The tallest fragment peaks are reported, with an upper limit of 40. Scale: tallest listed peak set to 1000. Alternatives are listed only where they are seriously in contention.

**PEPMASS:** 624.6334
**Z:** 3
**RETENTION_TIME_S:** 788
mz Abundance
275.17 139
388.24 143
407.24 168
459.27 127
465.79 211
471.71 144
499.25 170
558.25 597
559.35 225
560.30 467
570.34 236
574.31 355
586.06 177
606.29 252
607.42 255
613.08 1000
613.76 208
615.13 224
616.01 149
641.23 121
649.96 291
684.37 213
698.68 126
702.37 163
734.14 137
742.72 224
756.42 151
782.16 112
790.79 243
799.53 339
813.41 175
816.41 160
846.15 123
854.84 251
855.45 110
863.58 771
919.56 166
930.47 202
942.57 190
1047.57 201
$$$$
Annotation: 275.17 is y2; 388.24 is y3; 459.27 is y4; 574.31 is y5; 702.37 is y6; 816.41 is y7; 930.47 is y8; 465.79 is y8^2; 499.25 is b4; 570.34 is b5; 684.37 is b6; 813.41 is b7; 407.24 is b7^2; 942.57 is b8; 471.71 is b8^2; 649.96 is b11^2; 742.72 is b13^2; 799.53 is b14^2; 863.58 is b15^2; 586.06 is b10^2 or y10-18^2
Putative IDs:
1) RNEVANEENNQDALQK | very high
Molecular formula: C74H122N26O31
Calculated mass: 1870.8769 Da
Error: +0.8 ppm
Explained intensity: 47%
Backbone bonds with an ion: 12 of 15
Protein's organism: Bacillus subtilis
Residues the ladder does not order: R1-V4

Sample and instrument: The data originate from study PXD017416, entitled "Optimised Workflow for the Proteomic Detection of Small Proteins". Biological source: Bacillus subtilis subsp. subtilis str. 168. It compares small protein enrichment on small-pore solid phase material, alternative proteases to trypsin (Lys-C, Arg-C, chymotrypsin) and a proteogenomic search database, and applies the protocol to cells grown under 14 conditions. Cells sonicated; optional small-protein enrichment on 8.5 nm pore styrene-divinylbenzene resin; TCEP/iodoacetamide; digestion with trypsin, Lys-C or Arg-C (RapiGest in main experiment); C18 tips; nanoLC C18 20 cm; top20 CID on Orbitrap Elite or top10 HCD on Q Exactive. Sample conditions: strain: 168 trp+; material: cells (intracellular proteins); extract: Lys-C digest; method: LTQ Orbitrap Elite, CID. Digestion was done with trypsin. The data were collected using CID fragmentation. Expect fragment mass errors of up to 0.5 m/z.